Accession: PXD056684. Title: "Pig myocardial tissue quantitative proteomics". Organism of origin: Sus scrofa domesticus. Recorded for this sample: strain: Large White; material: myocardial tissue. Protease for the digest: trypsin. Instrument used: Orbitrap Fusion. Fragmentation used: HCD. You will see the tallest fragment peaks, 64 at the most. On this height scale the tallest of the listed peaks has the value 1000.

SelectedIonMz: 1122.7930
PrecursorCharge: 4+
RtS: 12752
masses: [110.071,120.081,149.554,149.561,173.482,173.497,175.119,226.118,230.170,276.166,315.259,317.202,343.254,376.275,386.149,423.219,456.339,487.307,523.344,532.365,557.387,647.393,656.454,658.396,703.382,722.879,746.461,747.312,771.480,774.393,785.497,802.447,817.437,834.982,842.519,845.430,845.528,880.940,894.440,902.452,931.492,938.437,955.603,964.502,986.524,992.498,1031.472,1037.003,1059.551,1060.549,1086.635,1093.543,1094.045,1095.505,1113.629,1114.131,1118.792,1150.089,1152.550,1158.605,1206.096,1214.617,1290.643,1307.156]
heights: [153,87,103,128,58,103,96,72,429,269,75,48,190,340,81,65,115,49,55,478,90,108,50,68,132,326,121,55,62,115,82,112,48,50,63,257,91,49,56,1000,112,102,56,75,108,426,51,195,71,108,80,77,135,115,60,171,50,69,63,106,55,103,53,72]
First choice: (tmt)-SNTGGQAFPQC(cam)VFDHWQILPGDPFDNTSRPSQVVAETR (confidence 0.90)
Calculated mass: 4487.1556 Da
Precursor mass error: -2.8 ppm
Bonds covered: 15 of 37
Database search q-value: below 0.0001
Residues the ladder does not order: N2-Q6, P9-H15, P20-D22, P23-D25, N26-R29, P30-S31, Q32-E36
Assigned peaks: imm H (110.071) | imm F (120.081) | y1 (175.119) | int(PQ) (226.118) | cleaved tag (230.170) | y2 (276.166) | b1 (317.202) | int(PQC(cam)) (386.149) | y13²⁺ (722.879) | int(PQC(cam)VFD) (747.312) | b6 (774.393) | y7 (802.447) | a7 (817.437) | b7 (845.430) | y16²⁺ (902.452) | b15²⁺ (938.437) | a8 (964.502) | y9 (986.524) | b8 (992.498) | b16²⁺ (1031.472) | y19²⁺ (1037.003) | y20²⁺ (1093.543) | y20²⁺ iso1 (1094.045) | b17²⁺ (1095.505) | y21²⁺ (1150.089) | y23²⁺ (1307.156)
Likely interfering peptide: (tmt)-ILTVEGLTEGSTYEFK(tmt), charge 2, m/z 1123.12; its peaks: y1 (376.275) | b2 (456.339) | y2 (523.344) | b3 (557.387) | b4 (656.454) | b5 (785.497) | b6 (842.519) | b7 (955.603) | y7 (1060.549) | y9 (1290.643)